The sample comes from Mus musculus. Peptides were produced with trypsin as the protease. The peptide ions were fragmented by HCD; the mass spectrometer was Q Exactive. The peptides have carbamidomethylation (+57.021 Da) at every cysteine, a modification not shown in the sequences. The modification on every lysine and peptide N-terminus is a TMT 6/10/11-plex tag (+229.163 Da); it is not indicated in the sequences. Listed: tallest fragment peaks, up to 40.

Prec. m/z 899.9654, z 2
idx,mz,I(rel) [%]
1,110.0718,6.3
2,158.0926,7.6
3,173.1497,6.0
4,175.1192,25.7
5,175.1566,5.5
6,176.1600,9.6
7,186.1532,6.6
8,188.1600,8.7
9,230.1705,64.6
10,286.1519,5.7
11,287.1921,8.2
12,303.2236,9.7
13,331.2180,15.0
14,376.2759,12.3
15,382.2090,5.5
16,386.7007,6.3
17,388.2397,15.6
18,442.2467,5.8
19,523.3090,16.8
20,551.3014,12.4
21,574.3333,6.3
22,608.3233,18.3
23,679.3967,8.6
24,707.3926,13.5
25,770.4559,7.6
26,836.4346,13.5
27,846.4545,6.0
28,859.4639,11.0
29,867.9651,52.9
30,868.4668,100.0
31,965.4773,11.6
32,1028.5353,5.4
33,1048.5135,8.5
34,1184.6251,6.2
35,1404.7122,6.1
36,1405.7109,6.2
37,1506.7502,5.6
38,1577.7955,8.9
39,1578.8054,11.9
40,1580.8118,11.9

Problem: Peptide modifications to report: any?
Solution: Yes. To report: oxidation on M8.

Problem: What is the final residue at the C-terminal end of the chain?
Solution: R = arginine.

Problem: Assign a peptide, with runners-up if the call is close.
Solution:
* TGYGVEEM(+15.99)ISALQR [firm, 99%]

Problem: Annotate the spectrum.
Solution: y1-NH3 = 158.0926, y1 = 175.1192, whole tag = 230.1705, y2-NH3 = 286.1519, a1 = 303.2236, b1 = 331.2180, b2 = 388.2397, a3 = 523.3090, b3 = 551.3014, y5 = 574.3333, b4 = 608.3233, a5 = 679.3967, b5 = 707.3926, y7-CH4SO = 770.4559, b6 = 836.4346, parent-CH4SO(2+) = 867.9651, parent-CH4SO(2+) 13C = 868.4668, b7 = 965.4773, y9-CH4SO = 1028.5353, b8-CH4SO = 1048.5135, y11-CH4SO = 1184.6251, y13-CH4SO = 1404.7122, y13-CH4SO 13C = 1405.7109

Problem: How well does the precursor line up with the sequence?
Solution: A theoretical m/z of 899.9640 puts the error at +1.6 ppm.

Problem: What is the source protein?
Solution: Nitric oxide-associated protein 1 (Noa1, Q9JJG9), residues 322 to 335.

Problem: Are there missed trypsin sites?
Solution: Missed cleavages: none.

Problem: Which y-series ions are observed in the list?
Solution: y1 and y5.